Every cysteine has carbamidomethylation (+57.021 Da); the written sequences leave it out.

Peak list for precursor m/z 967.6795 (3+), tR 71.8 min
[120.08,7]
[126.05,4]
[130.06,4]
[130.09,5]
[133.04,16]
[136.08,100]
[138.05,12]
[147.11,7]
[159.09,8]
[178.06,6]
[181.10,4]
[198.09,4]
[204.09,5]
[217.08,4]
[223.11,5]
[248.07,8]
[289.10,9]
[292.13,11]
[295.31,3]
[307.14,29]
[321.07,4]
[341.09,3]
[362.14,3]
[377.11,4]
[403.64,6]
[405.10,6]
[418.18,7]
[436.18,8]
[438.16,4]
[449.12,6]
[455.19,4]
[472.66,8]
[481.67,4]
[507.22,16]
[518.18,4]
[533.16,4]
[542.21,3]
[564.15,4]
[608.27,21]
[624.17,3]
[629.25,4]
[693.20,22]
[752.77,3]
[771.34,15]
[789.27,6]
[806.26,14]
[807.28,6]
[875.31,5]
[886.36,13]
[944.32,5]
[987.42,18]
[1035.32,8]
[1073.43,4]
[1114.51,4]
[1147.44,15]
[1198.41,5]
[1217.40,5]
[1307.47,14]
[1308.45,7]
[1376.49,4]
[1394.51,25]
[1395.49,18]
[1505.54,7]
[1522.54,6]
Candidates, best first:
  CQCDELCSYYQSCCTDYTAECK | confident
PTMs: only the fixed ones
Intensity explained: 73%
Backbone bonds with an ion: 17 of 21
Protein match: Vitronectin (VTN, P04004)
Protein positions: 38-59
Order not fixed by the main ion series: C1-Q2, C7-Y10
What each peak is:
147.11	y1 +K
307.14	y2 +C
436.18	y3 +E
507.22	y4 +A
608.27	y5 +T
771.34	y6 +Y
886.36	y7 +D
987.42	y8 +T
1147.44	y9 +C
1307.47	y10 +C
1394.51	y11 +S
1522.54	y12 +Q
289.10	b2 +CQ
449.12	b3 +C
564.15	b4 +D
693.20	b5 +E
806.26	b6 +L
130.09	y1-NH3
418.18	y3-H2O
1376.49	y11-H2O
1505.54	y12-NH3
752.77	y12-H2O++
789.27	b6-NH3
1035.32	b8-H2O
1198.41	b9-H2O
133.04	a1
217.08	internal TD
248.07	internal CS
292.13	internal YQ
321.07	internal CC
405.10	internal CDE
455.19	internal YYQ
533.16	internal QCDE
136.08	imm Y

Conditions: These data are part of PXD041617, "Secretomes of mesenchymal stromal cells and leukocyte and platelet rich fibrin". The biological material was derived from Homo sapiens. Experimental condition: material: L-PRF conditioned medium; extract: conditioned medium, 3 kDa ultrafiltration. Digestion protease: trypsin. Run on LTQ Orbitrap Elite, fragmented with HCD.